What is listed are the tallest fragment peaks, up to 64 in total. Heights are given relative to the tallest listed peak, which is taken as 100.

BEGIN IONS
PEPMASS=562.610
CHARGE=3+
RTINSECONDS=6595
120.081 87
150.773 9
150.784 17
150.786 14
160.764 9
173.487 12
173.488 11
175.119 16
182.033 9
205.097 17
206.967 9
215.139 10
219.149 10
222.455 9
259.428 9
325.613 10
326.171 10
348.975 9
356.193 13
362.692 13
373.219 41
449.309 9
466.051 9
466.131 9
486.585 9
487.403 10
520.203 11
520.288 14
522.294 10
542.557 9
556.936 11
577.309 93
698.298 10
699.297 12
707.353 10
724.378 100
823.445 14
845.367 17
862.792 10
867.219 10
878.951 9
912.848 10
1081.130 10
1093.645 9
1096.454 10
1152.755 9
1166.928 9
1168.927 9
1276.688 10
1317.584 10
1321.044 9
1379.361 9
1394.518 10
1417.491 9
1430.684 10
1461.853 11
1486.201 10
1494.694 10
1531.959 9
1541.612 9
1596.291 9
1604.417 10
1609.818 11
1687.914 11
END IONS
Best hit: ELTEADGFVFGFPTR
Probability: 0.90
Modifications: none; Calculated mass: 1684.8097 Da; Intensity explained: 50%
Annotated peaks: 120.08 = immonium F | 175.12 = y1 | 205.10 = internal GF | 215.14 = a2 | 326.17 = b3-H2O | 356.19 = y3-NH3 | 362.69 = y6^2 | 373.22 = y3 | 520.29 = y4 | 556.94 = prec-NH3^3 | 577.31 = y5 | 698.30 = b7-H2O | 707.35 = y6-NH3 | 724.38 = y6 | 823.45 = y7 | 845.37 = b8-H2O

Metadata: The sample under study is from Chlamydomonas reinhardtii. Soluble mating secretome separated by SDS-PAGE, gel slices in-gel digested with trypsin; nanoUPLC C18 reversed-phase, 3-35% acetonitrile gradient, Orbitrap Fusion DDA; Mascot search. The sample: material: soluble secretome of mating gametes; extract: SDS-PAGE gel slice, tryptic digest. Protease used: trypsin. Measured on Orbitrap Fusion.